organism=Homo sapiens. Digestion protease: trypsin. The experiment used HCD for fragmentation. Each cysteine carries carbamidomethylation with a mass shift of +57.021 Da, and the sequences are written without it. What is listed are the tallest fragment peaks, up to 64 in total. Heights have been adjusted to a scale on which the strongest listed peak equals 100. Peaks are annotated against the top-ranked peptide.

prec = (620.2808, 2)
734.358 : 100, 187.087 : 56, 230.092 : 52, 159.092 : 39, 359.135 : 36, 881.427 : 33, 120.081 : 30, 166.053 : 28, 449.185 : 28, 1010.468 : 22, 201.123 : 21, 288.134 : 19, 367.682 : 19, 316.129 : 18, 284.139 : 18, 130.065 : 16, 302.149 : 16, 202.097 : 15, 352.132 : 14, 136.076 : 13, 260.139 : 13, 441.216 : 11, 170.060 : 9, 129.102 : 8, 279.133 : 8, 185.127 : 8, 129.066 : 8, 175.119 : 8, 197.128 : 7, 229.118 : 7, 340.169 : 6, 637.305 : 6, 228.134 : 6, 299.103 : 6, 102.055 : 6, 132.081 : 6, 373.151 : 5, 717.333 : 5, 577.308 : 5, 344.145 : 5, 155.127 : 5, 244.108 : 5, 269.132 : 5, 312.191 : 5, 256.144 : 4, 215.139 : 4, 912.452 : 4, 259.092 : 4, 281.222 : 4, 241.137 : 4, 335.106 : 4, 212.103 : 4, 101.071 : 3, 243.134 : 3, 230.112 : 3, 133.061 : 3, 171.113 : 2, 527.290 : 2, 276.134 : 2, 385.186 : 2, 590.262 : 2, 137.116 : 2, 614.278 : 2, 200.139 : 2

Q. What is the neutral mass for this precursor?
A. Take the m/z, subtract 1.00728, multiply what remains by 2, and you get 1238.547 Da.

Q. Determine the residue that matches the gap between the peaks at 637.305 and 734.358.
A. The gap equals 97.053 and corresponds to proline (P), which has a residue mass of 97.053.

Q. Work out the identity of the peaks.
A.
ion	m/z
y1	175.119
y5	637.305
y6	734.358
y6^2	367.682
y7	881.427
y7^2	441.216
y8	1010.468
b1	230.092
b2	359.135
y6-17	717.333
a1	202.097
int PN	212.103
immonium E	102.055
immonium F	120.081
immonium W	159.092

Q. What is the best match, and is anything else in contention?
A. (carb)-WEFPNFNSR (firm)

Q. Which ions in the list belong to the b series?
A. b1 and b2.